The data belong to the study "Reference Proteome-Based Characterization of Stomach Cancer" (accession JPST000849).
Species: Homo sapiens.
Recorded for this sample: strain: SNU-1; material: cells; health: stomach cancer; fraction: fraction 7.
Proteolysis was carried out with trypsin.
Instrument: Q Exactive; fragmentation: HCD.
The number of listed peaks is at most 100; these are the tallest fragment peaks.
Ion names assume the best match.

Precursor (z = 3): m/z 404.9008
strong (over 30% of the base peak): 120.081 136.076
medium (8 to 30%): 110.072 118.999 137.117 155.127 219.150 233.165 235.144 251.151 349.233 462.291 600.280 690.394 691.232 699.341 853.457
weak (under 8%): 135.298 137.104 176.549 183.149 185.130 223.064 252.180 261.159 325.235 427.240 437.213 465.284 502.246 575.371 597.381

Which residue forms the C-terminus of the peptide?
It is lysine (K).

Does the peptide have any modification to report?
Yes, modified as follows: a heavy SILAC label on K10.

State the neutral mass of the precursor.
1211.681 Da, the result of (m/z minus 1.00728) times 3.

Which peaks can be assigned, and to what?
y1+ at 155.127; y3+ at 325.235; y4+ at 462.291; y5+ at 575.371; y6+ at 690.394; y7+ at 853.457; y7++ at 427.240; b2+ at 261.159; y1-H2O+ at 137.117; a2+ at 233.165; int(LH) at 251.151; int(DLHA) at 437.213; Imm-H at 110.072; Imm-F at 120.081; Imm-Y at 136.076

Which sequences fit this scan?
LFVYDLHAVK(+8)
Assignment confidence: confident